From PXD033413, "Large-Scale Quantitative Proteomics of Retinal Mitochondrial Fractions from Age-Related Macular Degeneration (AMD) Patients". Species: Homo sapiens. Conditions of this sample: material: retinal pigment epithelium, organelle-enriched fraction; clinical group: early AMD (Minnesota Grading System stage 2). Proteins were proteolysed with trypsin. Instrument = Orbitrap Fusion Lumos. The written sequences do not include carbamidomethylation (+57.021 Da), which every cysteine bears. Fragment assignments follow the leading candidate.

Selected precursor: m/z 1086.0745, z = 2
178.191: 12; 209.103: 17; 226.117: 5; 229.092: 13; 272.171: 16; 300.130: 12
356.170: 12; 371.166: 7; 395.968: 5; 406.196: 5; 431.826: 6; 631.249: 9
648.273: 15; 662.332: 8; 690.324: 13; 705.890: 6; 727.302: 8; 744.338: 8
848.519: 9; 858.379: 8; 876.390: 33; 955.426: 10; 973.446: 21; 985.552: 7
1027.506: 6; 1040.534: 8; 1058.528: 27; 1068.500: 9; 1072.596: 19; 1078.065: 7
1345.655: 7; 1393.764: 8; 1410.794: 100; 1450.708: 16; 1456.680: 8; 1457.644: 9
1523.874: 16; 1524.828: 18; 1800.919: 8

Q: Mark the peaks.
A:
272.171,y2 +PR
848.519,y7
985.552,y8 +H
1072.596,y9 +S
1410.794,y12 +PQI
705.890,y12^2+
1523.874,y13 +L
229.092,b2 +NN
300.130,b3 +A
371.166,b4 +A
648.273,b6 +NY
662.332,b12^2+
1800.919,b16
1393.764,y12-NH3
631.249,b6-NH3
744.338,b7-NH3
226.117,int. PQ

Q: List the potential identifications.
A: NNAANYLPQISHLLNHVPR
Reliability: 99%
Other contenders: -

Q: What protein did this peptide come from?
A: AarF domain-containing protein kinase 1 (ADCK1, Q86TW2), residues 415 to 433.

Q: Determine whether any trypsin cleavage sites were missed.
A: None present.

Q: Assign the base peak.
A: Assignment for m/z 1410.794: y12, i.e. the last 12 residues (PQISHLLNHVPR), charge 1+.

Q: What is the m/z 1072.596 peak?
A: The peak at m/z 1072.596 comes from y9, that is, the last 9 residues (SHLLNHVPR), charge 1+.